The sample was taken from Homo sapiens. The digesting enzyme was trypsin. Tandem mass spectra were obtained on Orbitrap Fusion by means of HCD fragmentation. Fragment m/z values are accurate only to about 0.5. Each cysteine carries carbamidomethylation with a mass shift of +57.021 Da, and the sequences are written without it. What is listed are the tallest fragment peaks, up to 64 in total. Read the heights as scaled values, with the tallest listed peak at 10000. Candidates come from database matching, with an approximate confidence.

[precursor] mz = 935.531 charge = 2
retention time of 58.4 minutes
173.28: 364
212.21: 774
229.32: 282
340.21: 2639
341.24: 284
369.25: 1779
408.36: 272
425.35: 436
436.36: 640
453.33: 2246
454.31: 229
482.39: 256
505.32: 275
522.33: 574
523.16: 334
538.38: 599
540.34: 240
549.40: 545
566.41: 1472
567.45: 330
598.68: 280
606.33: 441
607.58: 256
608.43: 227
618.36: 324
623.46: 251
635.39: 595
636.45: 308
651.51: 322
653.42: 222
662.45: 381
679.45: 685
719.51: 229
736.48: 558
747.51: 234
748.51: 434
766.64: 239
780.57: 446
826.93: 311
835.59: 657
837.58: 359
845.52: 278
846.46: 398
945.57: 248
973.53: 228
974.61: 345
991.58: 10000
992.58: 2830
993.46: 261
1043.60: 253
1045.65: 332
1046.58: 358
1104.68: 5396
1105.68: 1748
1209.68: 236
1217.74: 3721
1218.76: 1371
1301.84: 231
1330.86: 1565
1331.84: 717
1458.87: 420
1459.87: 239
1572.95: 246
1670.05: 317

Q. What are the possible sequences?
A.
1. SIPNQLLLGPGPSNLPPR: 0.99

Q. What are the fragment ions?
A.
a2: 173.28
y3: 369.25
y4: 482.39
b5-18: 522.33
b5: 540.34
b6-18: 635.39
b6: 653.42
b7-18: 748.51
b7: 766.64
y7: 780.57
y16^2: 835.59
y8: 837.58
y10-18: 973.53
y10-17: 974.61
y10: 991.58
y10 isotope: 992.58
y11: 1104.68
y11 isotope: 1105.68
y12: 1217.74
y12 isotope: 1218.76
y13: 1330.86
y13 isotope: 1331.84
y14: 1458.87
y14 isotope: 1459.87
y15: 1572.95
y16: 1670.05